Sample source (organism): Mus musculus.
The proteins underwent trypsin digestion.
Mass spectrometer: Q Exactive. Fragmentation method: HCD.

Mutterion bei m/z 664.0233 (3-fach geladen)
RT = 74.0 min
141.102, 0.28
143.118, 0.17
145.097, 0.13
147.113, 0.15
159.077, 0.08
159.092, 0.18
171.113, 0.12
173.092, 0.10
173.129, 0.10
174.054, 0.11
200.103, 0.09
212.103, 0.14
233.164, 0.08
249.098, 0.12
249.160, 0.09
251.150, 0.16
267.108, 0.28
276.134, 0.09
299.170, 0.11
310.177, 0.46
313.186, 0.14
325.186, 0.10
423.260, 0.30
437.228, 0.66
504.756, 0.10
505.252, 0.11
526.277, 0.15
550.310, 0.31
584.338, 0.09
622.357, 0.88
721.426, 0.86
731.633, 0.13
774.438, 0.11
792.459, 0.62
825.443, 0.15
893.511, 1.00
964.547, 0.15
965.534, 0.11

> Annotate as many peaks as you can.
y1 at 147.11, y2 at 310.18, y3 at 423.26, y5 at 622.36, y6 at 721.43, y7 at 792.46, y8 at 893.51, y9 at 964.55, b3 at 437.23, b4 at 550.31, b6 at 825.44, b8-H2O^2 at 504.76, b8-NH3^2 at 505.25, AV-CO internal at 143.12, AT-CO internal at 145.10, SA internal at 159.08, AV internal at 171.11, AT internal at 173.09, AQ internal at 200.10, HL internal at 251.15, FQ internal at 276.13, VAQ internal at 299.17, AQL internal at 313.19, HLFQ internal at 526.28, imm W at 159.09

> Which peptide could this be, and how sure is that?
{"LWHLFQNSATAVAQLYK": "confident, 99%"}